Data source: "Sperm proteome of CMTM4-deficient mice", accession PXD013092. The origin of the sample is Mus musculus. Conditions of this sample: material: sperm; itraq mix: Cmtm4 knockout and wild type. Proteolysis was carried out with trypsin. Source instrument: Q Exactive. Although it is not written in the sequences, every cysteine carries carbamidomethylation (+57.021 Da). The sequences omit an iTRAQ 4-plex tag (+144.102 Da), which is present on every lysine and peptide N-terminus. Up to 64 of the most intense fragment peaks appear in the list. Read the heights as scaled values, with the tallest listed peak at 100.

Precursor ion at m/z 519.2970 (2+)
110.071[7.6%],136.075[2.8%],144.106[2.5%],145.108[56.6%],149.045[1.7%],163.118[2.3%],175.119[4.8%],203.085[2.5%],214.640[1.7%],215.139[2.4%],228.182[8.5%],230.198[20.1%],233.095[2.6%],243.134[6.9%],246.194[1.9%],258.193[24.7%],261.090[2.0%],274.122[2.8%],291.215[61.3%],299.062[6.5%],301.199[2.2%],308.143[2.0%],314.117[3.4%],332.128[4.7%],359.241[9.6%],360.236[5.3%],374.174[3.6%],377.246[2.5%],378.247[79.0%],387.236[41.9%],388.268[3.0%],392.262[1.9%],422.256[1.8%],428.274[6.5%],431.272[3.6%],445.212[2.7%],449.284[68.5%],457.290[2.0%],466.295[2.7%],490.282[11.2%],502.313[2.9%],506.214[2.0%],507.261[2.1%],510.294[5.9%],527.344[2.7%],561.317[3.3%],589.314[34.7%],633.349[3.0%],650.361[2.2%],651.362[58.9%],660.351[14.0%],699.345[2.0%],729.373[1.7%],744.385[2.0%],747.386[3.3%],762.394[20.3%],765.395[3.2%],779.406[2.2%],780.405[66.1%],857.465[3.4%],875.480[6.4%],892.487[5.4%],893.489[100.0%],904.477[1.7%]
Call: LEMAASK
Estimated probability: 95%
Alternatives: none in contention
Elemental formula: C39[13C]6H80N10[15N]2O13S; Calculated monoisotopic mass: 1036.5831 Da; Precursor error: -3.5 ppm; Measured neutral mass: 1036.579 Da
Peaks accounted for: 378.247 -> y2, 449.284 -> y3, 780.405 -> y6, 291.215 -> y1, 651.362 -> y5, 145.108 -> tag ion, 387.236 -> b2, 589.314 -> b4, 258.193 -> b1, 762.394 -> y6-18, 230.198 -> a1, 660.351 -> b5, 490.282 -> a3, 359.241 -> a2, 510.294 -> prec-18^2+, 360.236 -> y2-18, 332.128 -> internal EMA, 431.272 -> y3-18, 314.117 -> internal EMA-18, 561.317 -> a4, 747.386 -> b6, 633.349 -> y5-18, 502.313 -> y4-18, 274.122 -> internal MAA, 233.095 -> internal EM-28, 203.085 -> internal MA, 261.090 -> internal EM, 729.373 -> b6-18